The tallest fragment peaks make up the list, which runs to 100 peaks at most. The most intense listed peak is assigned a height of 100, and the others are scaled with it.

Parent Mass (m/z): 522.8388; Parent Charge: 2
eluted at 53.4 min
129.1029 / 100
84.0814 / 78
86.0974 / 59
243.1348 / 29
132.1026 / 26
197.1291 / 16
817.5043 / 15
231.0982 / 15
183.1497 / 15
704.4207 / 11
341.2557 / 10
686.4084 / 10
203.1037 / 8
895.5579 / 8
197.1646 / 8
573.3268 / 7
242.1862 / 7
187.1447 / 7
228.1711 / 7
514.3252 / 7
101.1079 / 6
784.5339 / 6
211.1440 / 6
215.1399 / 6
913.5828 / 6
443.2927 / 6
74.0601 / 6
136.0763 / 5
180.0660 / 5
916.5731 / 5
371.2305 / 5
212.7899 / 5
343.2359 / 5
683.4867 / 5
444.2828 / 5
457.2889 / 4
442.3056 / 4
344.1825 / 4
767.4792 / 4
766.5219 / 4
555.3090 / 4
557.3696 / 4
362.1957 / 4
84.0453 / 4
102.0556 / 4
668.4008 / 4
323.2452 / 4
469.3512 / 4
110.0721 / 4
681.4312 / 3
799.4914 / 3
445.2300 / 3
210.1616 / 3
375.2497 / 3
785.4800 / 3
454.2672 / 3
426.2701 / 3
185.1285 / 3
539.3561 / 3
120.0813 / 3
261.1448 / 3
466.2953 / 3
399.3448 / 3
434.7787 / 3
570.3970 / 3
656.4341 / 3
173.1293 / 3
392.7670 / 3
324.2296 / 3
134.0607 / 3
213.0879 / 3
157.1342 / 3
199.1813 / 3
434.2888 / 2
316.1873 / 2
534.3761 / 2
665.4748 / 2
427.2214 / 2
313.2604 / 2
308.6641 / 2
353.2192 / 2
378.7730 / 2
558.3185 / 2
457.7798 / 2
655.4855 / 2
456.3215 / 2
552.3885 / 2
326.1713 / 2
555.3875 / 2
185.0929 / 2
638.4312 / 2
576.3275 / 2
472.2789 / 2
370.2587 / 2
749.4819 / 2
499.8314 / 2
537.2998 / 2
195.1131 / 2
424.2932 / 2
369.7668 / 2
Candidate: KVIKTLTEI [confident]
PTMs: none
Theoretical neutral mass: 1043.6590 Da
Intensity explained: 54%
Backbone bonds with an ion: 8 of 8
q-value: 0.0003
Source protein: Syntaxin-binding protein 1 (STXBP1, P61764)
Taxon: Homo sapiens
Ions assigned: 132.1026 is y1+, 261.1448 is y2+, 362.1957 is y3+, 576.3275 is y5+, 704.4207 is y6+, 817.5043 is y7+, 916.5731 is y8+, 228.1711 is b2+, 341.2557 is b3+, 469.3512 is b4+, 570.3970 is b5+, 683.4867 is b6+, 784.5339 is b7+, 392.7670 is b7++, 913.5828 is b8+, 457.2889 is b8++, 243.1348 is y2-H2O+, 344.1825 is y3-H2O+, 558.3185 is y5-H2O+, 686.4084 is y6-H2O+, 799.4914 is y7-H2O+, 210.1616 is b2-H2O+, 211.1440 is b2-NH3+, 323.2452 is b3-H2O+, 324.2296 is b3-NH3+, 552.3885 is b5-H2O+, 665.4748 is b6-H2O+, 766.5219 is b7-H2O+, 895.5579 is b8-H2O+, 101.1079 is a1+, 313.2604 is a3+, 655.4855 is a6+, 514.3252 is precursor-NH3++, 316.1873 is int(TLT), 343.2359 is int(IKT), 442.3056 is int(VIKT), 444.2828 is int(KTLT), 445.2300 is int(TLTE), 456.3215 is int(IKTL), 74.0601 is immonium T, 84.0453 is immonium E-H2O, 84.0814 is immonium K-NH3, 86.0974 is immonium L/I, 102.0556 is immonium E

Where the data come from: Material from Homo sapiens was analysed. Conditions of this sample: extract: MHC class I immunoprecipitated peptides. No protease digestion was performed before the peptides were measured. Instrument | orbitrap.